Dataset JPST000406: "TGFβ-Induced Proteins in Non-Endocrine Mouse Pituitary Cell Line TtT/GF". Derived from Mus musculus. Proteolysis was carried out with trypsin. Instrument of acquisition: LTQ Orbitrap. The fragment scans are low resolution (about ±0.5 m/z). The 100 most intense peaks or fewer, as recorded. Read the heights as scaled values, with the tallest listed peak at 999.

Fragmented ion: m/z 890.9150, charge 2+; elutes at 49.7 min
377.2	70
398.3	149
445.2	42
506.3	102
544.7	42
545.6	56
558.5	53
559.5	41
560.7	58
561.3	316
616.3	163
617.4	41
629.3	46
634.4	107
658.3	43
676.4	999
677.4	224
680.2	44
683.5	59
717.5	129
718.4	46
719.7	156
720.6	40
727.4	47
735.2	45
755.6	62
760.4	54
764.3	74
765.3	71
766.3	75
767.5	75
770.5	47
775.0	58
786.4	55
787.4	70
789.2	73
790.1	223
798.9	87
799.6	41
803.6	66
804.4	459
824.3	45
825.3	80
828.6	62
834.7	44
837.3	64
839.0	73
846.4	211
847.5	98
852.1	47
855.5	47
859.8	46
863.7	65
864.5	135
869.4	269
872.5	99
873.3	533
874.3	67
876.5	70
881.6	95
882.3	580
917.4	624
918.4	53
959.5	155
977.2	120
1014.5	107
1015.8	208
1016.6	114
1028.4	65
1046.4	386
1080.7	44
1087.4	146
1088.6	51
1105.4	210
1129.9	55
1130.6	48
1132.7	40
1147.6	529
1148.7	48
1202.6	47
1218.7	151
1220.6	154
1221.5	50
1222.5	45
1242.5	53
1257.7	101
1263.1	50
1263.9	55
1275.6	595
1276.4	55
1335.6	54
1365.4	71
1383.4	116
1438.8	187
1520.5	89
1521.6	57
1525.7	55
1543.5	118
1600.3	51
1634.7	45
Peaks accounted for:
y3	398.3
y4	561.3
y5	676.4
y6	804.4
y7	917.4
y8	1046.4
y9	1147.6
y10	1218.7
y11	1275.6
y12	1438.8
y12^2	719.7
y14^2	798.9
b5	506.3
b7	634.4
b9	864.5
b11	1105.4
b12	1220.6
b14	1543.5
y5-H2O	658.3
y6-H2O	786.4
y6-NH3	787.4
y8-H2O	1028.4
y9-NH3	1130.6
y11-H2O	1257.7
y14-H2O^2	790.1
b7-H2O	616.3
b8-H2O	717.5
b9-H2O	846.4
b10-H2O	959.5
b11-H2O	1087.4
b12-H2O	1202.6
b14-H2O	1525.7
precursor-H2O^2	882.3
b7-H2O+i	617.4
y5+i	677.4
b8-H2O+i	718.4
b9-H2O+i	847.5
y7+i	918.4
y9+i	1148.7
b12+i	1221.5
y11+i	1276.4
Rank 1: LASAYGATELQDYC[Carbamidomethyl]GR[Label:13C(6)] (99%)
PTMs: carbamidomethylation on C14 and a heavy SILAC label on R16
Elemental formula: C69[13C]6H115N21O27S
Mass error: -2.2 ppm
Taxon: Mus musculus